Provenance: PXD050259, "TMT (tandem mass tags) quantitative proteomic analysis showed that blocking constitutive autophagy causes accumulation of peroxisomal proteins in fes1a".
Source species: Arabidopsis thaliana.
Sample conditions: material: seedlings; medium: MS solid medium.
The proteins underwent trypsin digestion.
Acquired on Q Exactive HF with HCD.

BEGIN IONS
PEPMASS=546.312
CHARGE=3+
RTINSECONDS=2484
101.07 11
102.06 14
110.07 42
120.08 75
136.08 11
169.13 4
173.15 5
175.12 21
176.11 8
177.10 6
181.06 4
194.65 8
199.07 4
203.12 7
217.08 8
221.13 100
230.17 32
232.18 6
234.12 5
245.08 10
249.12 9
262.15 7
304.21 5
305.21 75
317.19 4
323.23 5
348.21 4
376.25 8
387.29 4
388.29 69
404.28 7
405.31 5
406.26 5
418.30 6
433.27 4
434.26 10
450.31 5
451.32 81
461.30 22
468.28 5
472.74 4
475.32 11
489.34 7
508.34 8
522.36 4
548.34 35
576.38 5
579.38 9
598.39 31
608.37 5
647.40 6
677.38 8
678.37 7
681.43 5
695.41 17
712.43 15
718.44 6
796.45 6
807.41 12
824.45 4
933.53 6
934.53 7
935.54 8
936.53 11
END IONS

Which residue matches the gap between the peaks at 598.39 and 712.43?
Between the peaks lies a gap of 114.04, matching asparagine (N), for which the residue mass is 114.04.

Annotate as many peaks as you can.
451.32,y1
598.39,y2
712.43,y3
249.12,b2
681.43,b3
796.45,b4
695.41,y3-NH3
348.21,y3-NH3^2
824.45,y4-NH3
221.13,a2
677.38,internal K[+304.2071]DE
102.06,Imm-E
120.08,Imm-F
305.21,cleaved tag

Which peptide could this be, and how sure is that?
TFK[+304.2071]DENFK[+304.2071], probability 0.99

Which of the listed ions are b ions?
b2, b3 and b4.

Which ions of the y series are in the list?
y1, y2 and y3.

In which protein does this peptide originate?
Photosynthetic NDH subunit of lumenal location 5, chloroplastic (PNSL5, Q9ASS6), residues 171 to 178.